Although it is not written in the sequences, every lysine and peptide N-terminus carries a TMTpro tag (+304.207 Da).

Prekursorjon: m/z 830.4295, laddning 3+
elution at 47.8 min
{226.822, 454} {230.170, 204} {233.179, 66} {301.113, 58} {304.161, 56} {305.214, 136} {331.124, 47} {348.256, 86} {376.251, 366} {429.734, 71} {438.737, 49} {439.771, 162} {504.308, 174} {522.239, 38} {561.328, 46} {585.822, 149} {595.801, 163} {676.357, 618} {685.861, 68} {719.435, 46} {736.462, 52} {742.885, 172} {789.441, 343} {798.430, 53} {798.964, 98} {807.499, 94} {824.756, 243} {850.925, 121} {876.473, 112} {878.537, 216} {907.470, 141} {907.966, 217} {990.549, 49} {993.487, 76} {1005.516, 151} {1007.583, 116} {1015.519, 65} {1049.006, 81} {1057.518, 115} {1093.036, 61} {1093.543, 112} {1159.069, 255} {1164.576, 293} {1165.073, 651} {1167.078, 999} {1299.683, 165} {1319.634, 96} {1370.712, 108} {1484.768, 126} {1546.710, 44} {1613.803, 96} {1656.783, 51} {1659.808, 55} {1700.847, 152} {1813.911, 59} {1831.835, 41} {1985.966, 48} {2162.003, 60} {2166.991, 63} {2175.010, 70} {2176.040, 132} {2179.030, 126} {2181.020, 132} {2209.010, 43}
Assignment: AQGDISENAEYEAAKER (prob. 0.99)
Modified residues: only the fixed ones
Chemical formula: C93[13C]14H171N25[15N]4O38
Theoretical neutral mass: 2488.2691 Da
Mass error: -1.0 ppm
Backbone bonds with an ion: 15 of 16
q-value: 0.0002
Source protein: Transcription elongation factor GreA (greA, Q6ML22)
Residues: 43-59
Species: Bdellovibrio bacteriovorus
Neutral mass: 2488.267 Da
Order not fixed by the main ion series: E16-R17
Peaks accounted for: y2 +ER (304.161); y3 +K (736.462); y4 +A (807.499); y5 +A (878.537); y5++ (439.771); y6 +E (1007.583); y7++ +Y (585.822); y8 +E (1299.683); y9 +A (1370.712); y9++ (685.861); y10 +N (1484.768); y10++ (742.885); y11 +E (1613.803); y12 +S (1700.847); y12++ (850.925); y13 +I (1813.911); y13++ (907.470); y15 +GD (1985.966); y15++ (993.487); y16++ +Q (1057.518); b1 +A (376.251); b2 +Q (504.308); b3 +G (561.328); b4 +D (676.357); b5 +I (789.441); b6 +S (876.473); b7 +E (1005.516); b10 +NAE (1319.634); y3-NH3 (719.435); y6-NH3 (990.549); y16-NH3++ (1049.006); a1 (348.256); precursor-NH3+++ (824.756); int QGD (301.113); int SEN (331.124); cleaved tag (305.214); y13++ iso1 (907.966)

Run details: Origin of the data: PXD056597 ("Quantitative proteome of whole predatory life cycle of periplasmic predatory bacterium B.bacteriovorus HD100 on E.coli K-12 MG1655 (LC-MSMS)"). Source species: Bdellovibrio bacteriovorus HD100. Conditions of this sample: strain: HD100 and K-12 MG1655; material: cell pellet; genotype: wild type; medium: Ca/HEPES buffer. Cleaved with trypsin. Instrument for these spectra: Orbitrap Fusion Lumos.